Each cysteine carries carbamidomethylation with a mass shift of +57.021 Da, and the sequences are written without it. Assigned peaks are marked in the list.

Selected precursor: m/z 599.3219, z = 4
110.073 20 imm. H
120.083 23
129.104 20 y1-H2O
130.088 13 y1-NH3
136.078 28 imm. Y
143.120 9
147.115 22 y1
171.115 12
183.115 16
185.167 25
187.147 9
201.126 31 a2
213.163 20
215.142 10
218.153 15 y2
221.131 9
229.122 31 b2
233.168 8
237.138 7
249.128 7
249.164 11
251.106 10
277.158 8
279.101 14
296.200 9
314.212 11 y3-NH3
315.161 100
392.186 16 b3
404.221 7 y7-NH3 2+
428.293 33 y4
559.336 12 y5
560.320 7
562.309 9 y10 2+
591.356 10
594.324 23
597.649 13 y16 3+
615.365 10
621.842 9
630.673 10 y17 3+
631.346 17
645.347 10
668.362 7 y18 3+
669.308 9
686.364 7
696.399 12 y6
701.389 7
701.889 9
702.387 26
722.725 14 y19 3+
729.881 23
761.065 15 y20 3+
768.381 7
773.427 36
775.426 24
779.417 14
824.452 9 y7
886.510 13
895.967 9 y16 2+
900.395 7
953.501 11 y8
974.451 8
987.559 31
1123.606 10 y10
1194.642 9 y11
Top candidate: IDYIVHQM[Oxidation]ALAGLEQHMPLAK
Probability correct: 99%
Molecular formula: C107H172N28O30S2; Calculated mass: 2393.2236 Da; Matched intensity: 39%; Backbone bonds with an ion: 14 of 20; Protein match: Aldehyde-alcohol dehydrogenase (CKN69_12380, A0A2R8A1J6); Neutral mass: 2393.258 Da; Residues whose order the peaks leave open: H6-L10, G12-L13, P18-L19

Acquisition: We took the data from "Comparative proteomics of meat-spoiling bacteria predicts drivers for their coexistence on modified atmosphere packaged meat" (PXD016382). The sample: material: bacterial cells; medium: meat simulation medium; time: exponential growth phase. The proteins were cleaved with trypsin. Spectra from Q Exactive HF-X, fragmentation method HCD.